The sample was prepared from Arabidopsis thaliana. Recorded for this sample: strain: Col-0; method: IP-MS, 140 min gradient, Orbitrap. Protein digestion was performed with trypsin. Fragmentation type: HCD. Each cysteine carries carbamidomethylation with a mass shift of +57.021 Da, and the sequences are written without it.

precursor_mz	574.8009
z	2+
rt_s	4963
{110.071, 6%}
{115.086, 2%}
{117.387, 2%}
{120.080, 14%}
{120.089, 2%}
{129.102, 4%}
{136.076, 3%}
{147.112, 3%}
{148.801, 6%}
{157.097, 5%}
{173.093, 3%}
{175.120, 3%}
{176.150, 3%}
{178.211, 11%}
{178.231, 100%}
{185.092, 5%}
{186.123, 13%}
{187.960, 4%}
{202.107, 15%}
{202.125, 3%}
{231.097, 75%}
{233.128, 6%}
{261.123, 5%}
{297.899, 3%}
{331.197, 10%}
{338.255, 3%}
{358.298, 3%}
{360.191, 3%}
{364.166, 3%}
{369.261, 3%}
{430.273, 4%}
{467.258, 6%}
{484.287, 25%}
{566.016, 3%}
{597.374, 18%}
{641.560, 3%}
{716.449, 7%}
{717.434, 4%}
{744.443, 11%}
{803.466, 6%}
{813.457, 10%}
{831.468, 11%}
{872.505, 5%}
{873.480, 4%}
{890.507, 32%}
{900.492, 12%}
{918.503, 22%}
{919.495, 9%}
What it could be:
#1 RVIDLFSSPD - 0.99
Mods: none; Precursor error: -0.1 ppm; Explained intensity: 50%; Bonds covered: 6 of 9; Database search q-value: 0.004; Termini: one end was not made by the enzyme; Stretches of unproven order: R1-I3, P9-D10
Ion assignments: {"y2": 231.097, "a8": 890.507, "b4": 484.287, "b8": 918.503, "b5": 597.374, "imm(F)": 120.080, "b8-H2O": 900.492, "b7": 831.468, "b6": 744.443, "b7-H2O": 813.457, "a6": 716.449, "b4-NH3": 467.258, "int(SP-CO)": 157.097, "int(SP)": 185.092, "b3": 369.261}